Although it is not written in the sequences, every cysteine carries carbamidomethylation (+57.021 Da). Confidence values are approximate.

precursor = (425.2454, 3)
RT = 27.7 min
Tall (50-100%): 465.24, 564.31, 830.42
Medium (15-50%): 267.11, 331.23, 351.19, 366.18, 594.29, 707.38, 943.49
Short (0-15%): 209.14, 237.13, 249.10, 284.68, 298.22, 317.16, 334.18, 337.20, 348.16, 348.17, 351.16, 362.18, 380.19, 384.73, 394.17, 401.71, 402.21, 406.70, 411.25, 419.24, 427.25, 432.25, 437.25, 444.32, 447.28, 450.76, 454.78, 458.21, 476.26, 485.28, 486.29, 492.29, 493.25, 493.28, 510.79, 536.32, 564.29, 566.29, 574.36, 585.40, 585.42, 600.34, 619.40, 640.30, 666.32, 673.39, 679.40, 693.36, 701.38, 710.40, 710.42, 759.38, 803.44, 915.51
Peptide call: HVEVVHELLAK, high, 99%
Mods: none; Calculated monoisotopic mass: 1272.7190 Da; Mass error: -3.6 ppm; Intensity explained: 64%; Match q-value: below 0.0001; Observed mass: 1272.714 Da
Assignments:
| m/z | ion |
|---|---|
| 830.42 | b7 |
| 465.24 | b4 |
| 564.31 | b5 |
| 366.18 | b3 |
| 943.49 | b8 |
| 351.19 | b6 2+ |
| 267.11 | int HE |
| 331.23 | y3 |
| 701.38 | b6 |
| 380.19 | int HEL |
| 437.25 | a4 |
| 536.32 | a5 |
| 362.18 | int HEL-H2O |
| 237.13 | b2 |
| 419.24 | prec-H2O 3+ |
| 348.17 | b3-H2O |
| 209.14 | a2 |
| 249.10 | int HE-H2O |
| 710.42 | y6 |
| 454.78 | y8 2+ |
| 406.70 | b7-H2O 2+ |
| 510.79 | y9-NH3 2+ |
| 444.32 | y4 |

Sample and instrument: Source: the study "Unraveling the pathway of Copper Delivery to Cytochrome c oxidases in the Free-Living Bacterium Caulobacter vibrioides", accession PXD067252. The sample was taken from Caulobacter vibrioides NA1000. The sample: strain: NA1000; material: whole cells. Proteolysis was carried out with trypsin. Tandem mass spectra were obtained on timsTOF Pro.